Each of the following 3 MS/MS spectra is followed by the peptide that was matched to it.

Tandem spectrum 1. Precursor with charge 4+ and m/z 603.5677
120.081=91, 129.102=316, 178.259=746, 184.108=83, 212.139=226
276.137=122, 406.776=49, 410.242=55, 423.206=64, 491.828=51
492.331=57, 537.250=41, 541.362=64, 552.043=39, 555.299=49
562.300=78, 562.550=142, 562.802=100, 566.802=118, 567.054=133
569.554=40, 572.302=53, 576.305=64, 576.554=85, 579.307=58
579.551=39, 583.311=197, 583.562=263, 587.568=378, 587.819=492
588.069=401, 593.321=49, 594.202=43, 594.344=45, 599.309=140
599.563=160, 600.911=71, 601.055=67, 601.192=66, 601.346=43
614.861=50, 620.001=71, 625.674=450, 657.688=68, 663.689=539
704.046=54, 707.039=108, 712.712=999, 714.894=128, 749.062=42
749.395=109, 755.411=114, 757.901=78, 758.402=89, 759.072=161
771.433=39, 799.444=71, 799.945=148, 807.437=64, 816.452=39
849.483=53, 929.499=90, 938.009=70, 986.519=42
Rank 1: M(+15.99)KFNPFVTSDRSKNRKRHF (90%)
Calculated monoisotopic mass: 2410.2441 Da; Matched intensity: 54%; Cleavages seen: 7 of 18; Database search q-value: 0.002
Assigned peaks: 120.081 [imm(F)] | 212.139 [b2-CH4SO+] | 276.137 [b2+] | 410.242 [y9+++] | 423.206 [b3+] | 537.250 [b4+] | 587.568 [precursor-CH4SO++++] | 587.819 [precursor-CH4SO++++ iso1] | 588.069 [precursor-CH4SO++++ iso2] | 593.321 [y14+++] | 599.309 [precursor-NH3++++] | 599.563 [precursor-NH3++++ iso1] | 614.861 [y9++] | 625.674 [y15+++] | 663.689 [y16+++] | 712.712 [y17+++] | 749.395 [b18+++] | 755.411 [y18+++] | 757.901 [y12-NH3++] | 758.402 [y12-NH3++ iso1] | 807.437 [y13-NH3++] | 929.499 [y15-NH3++] | 938.009 [y15++] | 986.519 [y16-NH3++]

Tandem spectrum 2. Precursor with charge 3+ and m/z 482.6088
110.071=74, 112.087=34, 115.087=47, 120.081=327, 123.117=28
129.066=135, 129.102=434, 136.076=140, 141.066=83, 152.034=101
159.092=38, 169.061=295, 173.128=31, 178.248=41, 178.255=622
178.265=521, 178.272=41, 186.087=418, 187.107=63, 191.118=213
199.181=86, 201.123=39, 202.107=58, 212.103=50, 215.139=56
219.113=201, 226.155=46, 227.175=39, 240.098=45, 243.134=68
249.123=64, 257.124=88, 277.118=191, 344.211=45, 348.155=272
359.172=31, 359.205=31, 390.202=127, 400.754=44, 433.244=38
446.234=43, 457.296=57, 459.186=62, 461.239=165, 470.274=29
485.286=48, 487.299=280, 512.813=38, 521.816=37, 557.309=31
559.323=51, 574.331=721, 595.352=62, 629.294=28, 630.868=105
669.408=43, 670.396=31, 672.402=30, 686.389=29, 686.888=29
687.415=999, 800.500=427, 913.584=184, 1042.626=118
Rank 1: GQAFELILSPRSK (99%)
Calculated monoisotopic mass: 1444.8038 Da; Matched intensity: 73%; Cleavages seen: 8 of 12; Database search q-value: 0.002; From protein: Stathmin (STMN1, P16949)
Assigned peaks: 112.087 [imm(R-NH3)] | 120.081 [imm(F)] | 129.102 [y1-H2O+] | 169.061 [b2-NH3+] | 173.128 [int LS-CO] | 186.087 [b2+] | 191.118 [int AF-CO] | 199.181 [int LI-CO] | 201.123 [int LS] | 215.139 [int EL-CO] | 219.113 [int AF] | 227.175 [int LI] | 240.098 [b3-NH3+] | 243.134 [int EL] | 249.123 [int FE-CO] | 257.124 [b3+] | 277.118 [int FE] | 344.211 [y6++] | 348.155 [int AFE] | 390.202 [int FEL] | 400.754 [y7++] | 457.296 [y8++] | 461.239 [int AFEL] | 470.274 [y4-NH3+] | 487.299 [y4+] | 512.813 [y9-H2O++] | 521.816 [y9++] | 557.309 [y5-NH3+] | 574.331 [y5+] | 595.352 [y10++] | 629.294 [b6-NH3+] | 630.868 [y11++] | 669.408 [y6-H2O+] | 670.396 [y6-NH3+] | 686.389 [y12-NH3++] | 686.888 [y12-NH3++ iso1] | 687.415 [y6+] | 800.500 [y7+] | 913.584 [y8+] | 1042.626 [y9+]

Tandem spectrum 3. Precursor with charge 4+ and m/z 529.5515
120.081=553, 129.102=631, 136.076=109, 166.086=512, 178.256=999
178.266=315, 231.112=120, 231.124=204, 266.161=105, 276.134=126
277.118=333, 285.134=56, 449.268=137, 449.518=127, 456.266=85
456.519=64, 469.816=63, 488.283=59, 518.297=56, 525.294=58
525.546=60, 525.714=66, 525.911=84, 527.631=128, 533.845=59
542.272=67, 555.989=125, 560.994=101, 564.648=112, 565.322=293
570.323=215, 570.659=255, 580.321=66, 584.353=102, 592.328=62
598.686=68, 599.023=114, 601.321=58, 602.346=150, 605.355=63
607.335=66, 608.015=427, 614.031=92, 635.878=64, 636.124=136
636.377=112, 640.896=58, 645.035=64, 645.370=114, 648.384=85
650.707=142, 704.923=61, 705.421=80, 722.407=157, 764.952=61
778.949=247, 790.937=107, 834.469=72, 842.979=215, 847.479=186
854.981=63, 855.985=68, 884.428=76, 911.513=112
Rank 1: KHFELGGDKKRKGQVIQF (90%)
Calculated monoisotopic mass: 2114.1749 Da; Matched intensity: 38%; Cleavages seen: 7 of 17; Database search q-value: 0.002
Assigned peaks: 120.081 [imm(F)] | 166.086 [y1+] | 266.161 [b2+] | 276.134 [y2-H2O+] | 277.118 [y2-NH3+] | 488.283 [y8++] | 525.294 [precursor-NH3++++] | 525.546 [precursor-NH3++++ iso1] | 542.272 [b4+] | 570.323 [b15+++] | 570.659 [b15+++ iso1] | 608.015 [b16+++] | 650.707 [b17+++] | 722.407 [y13-NH3++] | 778.949 [y14-NH3++] | 842.979 [y15-H2O++] | 854.981 [b15++] | 884.428 [b8+] | 911.513 [b16++]

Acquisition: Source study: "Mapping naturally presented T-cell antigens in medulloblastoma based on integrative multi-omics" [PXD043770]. Source organism: Homo sapiens. Tissue lysed in CHAPS buffer; HLA-I (W6/32) and HLA-II (Tü39/L243) immunoaffinity purification, TFA elution, ultrafiltration; some ZipTip C18 desalted, others direct injection; label-free DDA on Orbitrap Fusion Lumos. Sample conditions: material: brain tumor tissue; clinical group: medulloblastoma; extract: HLA class II immunoprecipitation (Tü39 and L243). The analysis was done without digesting the sample with a protease. How were the spectra acquired? On Orbitrap Fusion Lumos, using HCD.